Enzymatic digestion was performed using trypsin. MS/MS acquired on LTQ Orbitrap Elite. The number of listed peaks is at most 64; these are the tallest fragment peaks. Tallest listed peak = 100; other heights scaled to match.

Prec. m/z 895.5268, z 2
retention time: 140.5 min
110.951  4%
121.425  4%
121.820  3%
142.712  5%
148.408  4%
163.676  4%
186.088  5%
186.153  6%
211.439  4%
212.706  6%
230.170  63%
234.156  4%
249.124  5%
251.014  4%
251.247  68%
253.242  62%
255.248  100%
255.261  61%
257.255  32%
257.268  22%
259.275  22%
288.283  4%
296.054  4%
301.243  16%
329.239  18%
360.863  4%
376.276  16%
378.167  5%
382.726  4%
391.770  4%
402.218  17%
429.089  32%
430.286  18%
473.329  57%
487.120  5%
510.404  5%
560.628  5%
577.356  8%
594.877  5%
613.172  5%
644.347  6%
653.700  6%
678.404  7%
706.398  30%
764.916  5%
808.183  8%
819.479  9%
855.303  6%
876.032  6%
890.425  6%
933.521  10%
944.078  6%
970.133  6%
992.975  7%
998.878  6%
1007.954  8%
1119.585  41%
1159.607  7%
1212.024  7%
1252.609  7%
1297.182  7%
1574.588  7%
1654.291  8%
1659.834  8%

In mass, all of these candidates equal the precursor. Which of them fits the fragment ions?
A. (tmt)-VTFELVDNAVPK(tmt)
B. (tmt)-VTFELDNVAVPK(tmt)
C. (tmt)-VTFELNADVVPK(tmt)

C, sequence (tmt)-VTFELNADVVPK(tmt). Ion matches (b and y): 7 for A, 7 for B and 9 for C.

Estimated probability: 99%
Marked peaks: {"230.17": "tag ion", "473.33": "y2", "1119.59": "b8", "706.40": "b4", "329.24": "b1", "430.29": "b2", "301.24": "a1", "376.28": "y1", "933.52": "b6", "819.48": "b5", "577.36": "b3", "678.40": "a4", "378.17": "internal-TFE"}